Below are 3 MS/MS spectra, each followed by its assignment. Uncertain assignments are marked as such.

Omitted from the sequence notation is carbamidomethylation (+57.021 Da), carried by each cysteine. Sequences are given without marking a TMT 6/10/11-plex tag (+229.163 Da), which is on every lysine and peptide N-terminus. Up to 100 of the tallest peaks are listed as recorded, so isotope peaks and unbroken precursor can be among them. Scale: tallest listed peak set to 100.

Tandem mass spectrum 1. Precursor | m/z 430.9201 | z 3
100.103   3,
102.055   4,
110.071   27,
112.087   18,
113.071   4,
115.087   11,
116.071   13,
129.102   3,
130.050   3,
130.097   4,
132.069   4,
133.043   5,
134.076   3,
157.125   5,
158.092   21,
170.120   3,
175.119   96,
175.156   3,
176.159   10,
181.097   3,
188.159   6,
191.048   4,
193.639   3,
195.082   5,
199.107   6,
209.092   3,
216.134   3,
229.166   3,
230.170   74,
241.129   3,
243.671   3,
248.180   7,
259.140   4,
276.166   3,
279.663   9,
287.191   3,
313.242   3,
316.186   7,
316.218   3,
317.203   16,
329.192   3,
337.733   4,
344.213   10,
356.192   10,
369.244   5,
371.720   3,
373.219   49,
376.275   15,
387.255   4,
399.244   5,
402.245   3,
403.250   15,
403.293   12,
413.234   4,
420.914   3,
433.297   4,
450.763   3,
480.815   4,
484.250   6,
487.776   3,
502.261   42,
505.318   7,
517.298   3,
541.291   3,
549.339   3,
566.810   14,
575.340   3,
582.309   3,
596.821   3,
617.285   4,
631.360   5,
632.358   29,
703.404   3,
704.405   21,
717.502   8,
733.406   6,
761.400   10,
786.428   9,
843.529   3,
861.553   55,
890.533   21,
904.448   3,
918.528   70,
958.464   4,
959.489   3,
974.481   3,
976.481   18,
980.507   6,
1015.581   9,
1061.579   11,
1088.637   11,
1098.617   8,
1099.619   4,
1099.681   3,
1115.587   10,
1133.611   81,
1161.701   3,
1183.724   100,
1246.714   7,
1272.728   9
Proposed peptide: SKDEPTR
Reliability: 98%
Lower-ranked matches: nothing close
Cleavages seen: 6 of 6
Organism: Nematostella vectensis
Order taken from the database: none
Fragment matches: 102.055 = immonium E, 112.087 = immonium R-NH3, 158.092 = y1-NH3, 175.119 = y1, 230.170 = intact tag, 259.140 = y2-NH3, 276.166 = y2, 317.203 = b1, 337.733 = b2++, 356.192 = y3-NH3, 373.219 = y3, 450.763 = b4-H2O++, 484.250 = y4-H2O, 487.776 = y6++, 502.261 = y4, 617.285 = y5, 890.533 = a4, 918.528 = b4, 1015.581 = b5, 1098.617 = b6-H2O, 1099.619 = b6-H2O 13C

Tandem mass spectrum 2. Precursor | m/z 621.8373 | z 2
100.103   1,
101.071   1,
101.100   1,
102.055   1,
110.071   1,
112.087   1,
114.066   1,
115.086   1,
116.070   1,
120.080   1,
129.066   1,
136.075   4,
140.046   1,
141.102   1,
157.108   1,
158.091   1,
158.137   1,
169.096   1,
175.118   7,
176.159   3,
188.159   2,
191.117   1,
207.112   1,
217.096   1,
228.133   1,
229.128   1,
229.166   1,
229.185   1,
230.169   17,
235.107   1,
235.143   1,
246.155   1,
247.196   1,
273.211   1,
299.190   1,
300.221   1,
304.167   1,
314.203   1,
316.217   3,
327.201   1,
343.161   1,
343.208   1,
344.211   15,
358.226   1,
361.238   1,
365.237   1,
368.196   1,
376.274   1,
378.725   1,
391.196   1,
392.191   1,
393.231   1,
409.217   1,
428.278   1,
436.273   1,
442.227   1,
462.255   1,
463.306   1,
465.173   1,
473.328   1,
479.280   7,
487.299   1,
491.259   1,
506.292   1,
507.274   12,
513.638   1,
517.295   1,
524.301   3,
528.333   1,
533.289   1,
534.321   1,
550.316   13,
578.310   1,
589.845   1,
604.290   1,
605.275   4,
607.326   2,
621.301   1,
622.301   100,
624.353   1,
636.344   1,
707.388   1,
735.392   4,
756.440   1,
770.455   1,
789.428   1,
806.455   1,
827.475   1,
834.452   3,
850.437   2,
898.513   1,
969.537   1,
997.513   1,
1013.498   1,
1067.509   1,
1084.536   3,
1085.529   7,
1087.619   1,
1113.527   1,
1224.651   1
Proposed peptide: YDVQVYAR
Reliability: 80%
Lower-ranked matches: nothing close
Fragment matches: 101.071 = immonium Q, 112.087 = immonium R-NH3, 136.075 = immonium Y, 157.108 = y1-H2O, 158.091 = y1-NH3, 175.118 = y1, 229.128 = y2-NH3, 230.169 = intact tag, 246.155 = y2, 327.201 = VQV internal, 343.161 = DVQ internal, 365.237 = a1, 391.196 = QVY internal, 392.191 = y3-NH3, 393.231 = b1, 409.217 = y3, 442.227 = DVQV internal, 491.259 = y4-NH3, 607.326 = b3, 636.344 = y5, 806.455 = a5, 834.452 = b5, 850.437 = y7, 997.513 = b6

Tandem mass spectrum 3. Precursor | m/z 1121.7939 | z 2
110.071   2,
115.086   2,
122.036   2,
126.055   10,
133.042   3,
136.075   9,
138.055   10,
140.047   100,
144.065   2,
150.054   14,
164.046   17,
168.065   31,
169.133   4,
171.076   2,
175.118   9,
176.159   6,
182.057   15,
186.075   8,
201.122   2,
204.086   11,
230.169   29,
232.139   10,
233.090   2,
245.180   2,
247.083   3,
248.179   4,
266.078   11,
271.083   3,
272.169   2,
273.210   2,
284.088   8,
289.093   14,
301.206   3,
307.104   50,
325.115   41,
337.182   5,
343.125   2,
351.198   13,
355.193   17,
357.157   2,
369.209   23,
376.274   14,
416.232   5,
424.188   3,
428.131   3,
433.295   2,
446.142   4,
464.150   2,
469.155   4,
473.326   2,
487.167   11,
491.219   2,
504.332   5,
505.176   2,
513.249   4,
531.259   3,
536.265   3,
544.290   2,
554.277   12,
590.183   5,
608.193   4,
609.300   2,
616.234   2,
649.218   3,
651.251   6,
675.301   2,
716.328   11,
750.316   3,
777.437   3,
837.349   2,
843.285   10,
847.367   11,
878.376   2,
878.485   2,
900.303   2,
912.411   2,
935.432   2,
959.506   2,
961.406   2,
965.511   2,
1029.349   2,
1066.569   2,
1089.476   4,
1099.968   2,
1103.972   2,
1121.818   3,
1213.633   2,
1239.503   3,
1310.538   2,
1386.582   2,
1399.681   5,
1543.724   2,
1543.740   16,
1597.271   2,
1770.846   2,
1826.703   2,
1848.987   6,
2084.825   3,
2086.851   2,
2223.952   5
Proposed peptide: no confident match

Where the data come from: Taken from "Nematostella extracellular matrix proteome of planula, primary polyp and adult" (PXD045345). The sample is from Nematostella vectensis. The proteins were cleaved with trypsin. Instrument of acquisition: Q Exactive.